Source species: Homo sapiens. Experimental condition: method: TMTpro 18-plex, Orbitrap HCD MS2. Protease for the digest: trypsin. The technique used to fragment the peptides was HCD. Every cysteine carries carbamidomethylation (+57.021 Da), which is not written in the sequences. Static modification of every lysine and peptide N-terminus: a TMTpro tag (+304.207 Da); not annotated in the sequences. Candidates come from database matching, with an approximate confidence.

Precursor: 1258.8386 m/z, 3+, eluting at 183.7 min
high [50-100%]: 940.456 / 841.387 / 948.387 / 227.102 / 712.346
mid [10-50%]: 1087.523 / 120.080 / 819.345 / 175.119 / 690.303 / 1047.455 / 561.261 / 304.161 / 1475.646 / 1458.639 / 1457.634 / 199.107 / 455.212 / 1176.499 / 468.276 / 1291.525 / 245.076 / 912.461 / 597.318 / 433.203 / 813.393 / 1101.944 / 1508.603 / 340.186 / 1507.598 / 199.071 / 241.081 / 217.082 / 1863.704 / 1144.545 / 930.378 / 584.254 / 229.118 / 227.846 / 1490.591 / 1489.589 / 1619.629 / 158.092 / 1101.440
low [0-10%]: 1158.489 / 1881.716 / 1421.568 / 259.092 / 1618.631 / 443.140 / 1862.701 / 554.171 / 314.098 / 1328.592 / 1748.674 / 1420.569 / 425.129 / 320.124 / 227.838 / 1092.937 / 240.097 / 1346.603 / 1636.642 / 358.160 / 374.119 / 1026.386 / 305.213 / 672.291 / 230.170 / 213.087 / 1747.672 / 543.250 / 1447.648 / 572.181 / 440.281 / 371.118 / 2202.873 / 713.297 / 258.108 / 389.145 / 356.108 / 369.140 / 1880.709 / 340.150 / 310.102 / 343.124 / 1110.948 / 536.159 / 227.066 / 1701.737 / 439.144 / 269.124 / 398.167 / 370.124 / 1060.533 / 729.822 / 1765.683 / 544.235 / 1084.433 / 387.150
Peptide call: YEDEVFGDS(ph)EPELDEESEDEVEEEQEER (medium); else YEDEVFGDSEPELDEES(ph)EDEVEEEQEER (very low)
Protein: Ras GTPase-activating protein-binding protein 2 (G3BP2, Q9UN86) | Residues: 133-160 | Protein's organism: Homo sapiens | Measured neutral mass: 3773.494 Da
Matched peaks under the best match:
- 120.080: immonium F
- 158.092: y1-NH3+
- 175.119: y1+
- 199.071: int ES-H2O
- 199.107: int EP-CO
- 217.082: int ES
- 227.066: int ED-H2O
- 227.102: int EP
- 229.118: int EV
- 240.097: int EQ-H2O
- 241.081: int EE-H2O
- 245.076: int ED
- 258.108: int EQ
- 259.092: int EE
- 304.161: y2+
- 305.213: whole tag
- 320.124: int FGD
- 340.150: int ELD-H2O
- 340.186: int PEL
- 356.108: int EDE-H2O
- 358.160: int ELD
- 369.140: int EEQ-H2O
- 374.119: int EDE
- 387.150: int EEQ
- 433.203: y3+
- 440.281: a1+
- 455.212: int PELD
- 468.276: b1+
- 543.250: y4-H2O+
- 544.235: y4-NH3+
- 561.261: y4+
- 584.254: int PELDE
- 597.318: b2+
- 672.291: y5-H2O+
- 690.303: y5+
- 712.346: b3+
- 713.297: int PELDEE
- 813.393: a4+
- 819.345: y6+
- 841.387: b4+
- 912.461: a5+
- 930.378: y7-H2O+
- 940.456: b5+
- 948.387: y7+
- 1047.455: y8+
- 1087.523: b6+
- 1101.440: y18-H2O++
- 1101.944: y18-NH3++
- 1144.545: b7+
- 1158.489: y9-H2O+
- 1176.499: y9+
- 1291.525: y10+
- 1328.592: b9-H3PO4+
- 1420.569: y11+
- 1421.568: y11+ isotope
- 1457.634: b10-H3PO4+
- 1458.639: b10-H3PO4+ isotope
- 1489.589: y12-H2O+
- 1490.591: y12-H2O+ isotope
- 1507.598: y12+
- 1508.603: y12+ isotope
- 1618.631: y13-H2O+
- 1619.629: y13-H2O+ isotope
- 1636.642: y13+
- 1747.672: y14-H2O+
- 1748.674: y14-H2O+ isotope
- 1765.683: y14+
- 1862.701: y15-H2O+
- 1863.704: y15-H2O+ isotope
- 1880.709: y15+
- 1881.716: y15+ isotope
- 2202.873: y18-NH3+